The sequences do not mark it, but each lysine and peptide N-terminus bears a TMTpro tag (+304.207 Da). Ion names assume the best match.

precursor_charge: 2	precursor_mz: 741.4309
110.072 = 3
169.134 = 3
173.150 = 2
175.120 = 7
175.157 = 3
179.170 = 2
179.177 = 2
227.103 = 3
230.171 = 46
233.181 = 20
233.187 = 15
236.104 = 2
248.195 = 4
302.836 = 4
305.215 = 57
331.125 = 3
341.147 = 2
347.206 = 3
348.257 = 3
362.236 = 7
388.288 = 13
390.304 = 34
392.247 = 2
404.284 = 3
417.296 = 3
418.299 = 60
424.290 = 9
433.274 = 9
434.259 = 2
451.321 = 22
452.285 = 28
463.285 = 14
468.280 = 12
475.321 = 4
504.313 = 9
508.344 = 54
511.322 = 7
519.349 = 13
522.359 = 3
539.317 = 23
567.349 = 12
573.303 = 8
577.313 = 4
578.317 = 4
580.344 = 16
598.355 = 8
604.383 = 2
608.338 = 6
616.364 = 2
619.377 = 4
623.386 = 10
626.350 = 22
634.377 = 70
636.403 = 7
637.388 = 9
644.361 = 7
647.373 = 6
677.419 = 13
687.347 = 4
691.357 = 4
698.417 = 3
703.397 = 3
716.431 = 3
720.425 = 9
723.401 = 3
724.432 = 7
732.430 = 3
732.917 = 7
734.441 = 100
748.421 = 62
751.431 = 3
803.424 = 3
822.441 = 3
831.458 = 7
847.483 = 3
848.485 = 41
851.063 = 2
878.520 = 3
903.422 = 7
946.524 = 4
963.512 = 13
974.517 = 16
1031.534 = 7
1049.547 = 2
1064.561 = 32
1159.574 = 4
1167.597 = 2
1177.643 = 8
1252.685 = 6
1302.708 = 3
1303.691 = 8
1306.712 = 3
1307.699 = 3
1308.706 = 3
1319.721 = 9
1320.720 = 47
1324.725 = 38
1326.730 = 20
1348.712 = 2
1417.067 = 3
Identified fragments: [(451.321, "y1 +K"), (508.344, "y2 +G"), (637.388, "y3 +E"), (734.441, "y4 +P"), (848.485, "y5 +N"), (963.512, "y6 +D"), (1064.561, "y7 +T"), (418.299, "b1 +I"), (519.349, "b2 +T"), (634.377, "b3 +D"), (748.421, "b4 +N"), (974.517, "b6 +PE"), (1031.534, "b7 +G"), (619.377, "y3-18"), (716.431, "y4-18"), (831.458, "y5-17"), (616.364, "b3-18"), (390.304, "a1"), (720.425, "a4"), (946.524, "a6"), (732.430, "precursor-18^2"), (732.917, "precursor-17^2"), (227.103, "internal PE"), (331.125, "internal TDN"), (341.147, "internal NPE"), (305.215, "intact tag")]
Call: ITDNPEGK (0.99)
Modifications: only the fixed ones
Matched intensity: 51%
Backbone bonds with an ion: 7 of 7
Source protein: FYN-binding protein 1 (Fyb1, O35601)
Residues: 530-537
Observed mass: 1480.847 Da
Residues whose order the peaks leave open: none

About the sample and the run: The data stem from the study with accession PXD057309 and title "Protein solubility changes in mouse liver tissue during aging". The sample was obtained from Mus musculus. Conditions of this sample: run type: fraction series; material: liver; fraction: 31. The peptides come from proteins digested with trypsin. MS instrument: Orbitrap Exploris 480 | fragmentation: HCD.